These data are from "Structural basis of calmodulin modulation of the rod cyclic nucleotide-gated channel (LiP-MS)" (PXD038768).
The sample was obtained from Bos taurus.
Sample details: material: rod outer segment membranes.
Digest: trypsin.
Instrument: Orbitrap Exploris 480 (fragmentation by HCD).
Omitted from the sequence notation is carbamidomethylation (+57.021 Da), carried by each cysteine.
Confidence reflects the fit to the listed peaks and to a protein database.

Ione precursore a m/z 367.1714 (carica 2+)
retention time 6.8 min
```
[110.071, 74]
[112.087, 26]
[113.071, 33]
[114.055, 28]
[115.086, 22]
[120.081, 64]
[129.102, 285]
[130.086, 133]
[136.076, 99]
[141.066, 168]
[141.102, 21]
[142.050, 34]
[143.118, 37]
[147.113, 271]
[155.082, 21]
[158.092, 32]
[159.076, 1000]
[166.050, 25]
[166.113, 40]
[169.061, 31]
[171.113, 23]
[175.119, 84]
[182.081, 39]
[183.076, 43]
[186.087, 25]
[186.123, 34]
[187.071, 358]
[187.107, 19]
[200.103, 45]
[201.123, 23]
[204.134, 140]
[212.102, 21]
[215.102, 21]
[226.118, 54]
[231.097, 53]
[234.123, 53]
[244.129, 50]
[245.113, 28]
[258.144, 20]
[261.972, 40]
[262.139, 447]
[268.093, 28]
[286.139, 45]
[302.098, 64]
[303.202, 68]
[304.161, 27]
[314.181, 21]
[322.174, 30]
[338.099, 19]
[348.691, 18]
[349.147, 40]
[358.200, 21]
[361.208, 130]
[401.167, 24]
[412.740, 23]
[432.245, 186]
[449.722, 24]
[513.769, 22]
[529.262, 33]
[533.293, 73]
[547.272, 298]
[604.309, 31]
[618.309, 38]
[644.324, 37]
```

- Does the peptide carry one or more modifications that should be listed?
  No reportable modification.

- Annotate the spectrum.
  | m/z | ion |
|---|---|
| 147.113 | y1 +K |
| 262.139 | y2 +D |
| 361.208 | y3 +V |
| 432.245 | y4 +A |
| 547.272 | y5 +D |
| 618.309 | y6 +A |
| 187.071 | b2 +DA |
| 302.098 | b3 +D |
| 129.102 | y1-H2O |
| 130.086 | y1-NH3 |
| 244.129 | y2-H2O |
| 245.113 | y2-NH3 |
| 529.262 | y5-H2O |
| 169.061 | b2-H2O |
| 159.076 | a2 |
| 143.118 | internal-AV-CO |
| 171.113 | internal-AV |
| 187.107 | internal-VD-CO |
| 215.102 | internal-VD |
| 286.139 | internal-DAV |
| 401.167 | internal-DAVD |

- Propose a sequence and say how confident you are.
  DADAVDK [99%]

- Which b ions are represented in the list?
  b2 and b3.

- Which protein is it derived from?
  Protein S100-A1 (S100A1, P02639), residues 51 to 57.

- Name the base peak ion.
  The ion observed at m/z 159.076 is a2. It represents the first 2 residues (DA), charge 1+, minus CO.

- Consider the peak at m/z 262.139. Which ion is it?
  At m/z 262.139: y2, corresponding to the last 2 residues (DK), charge 1+.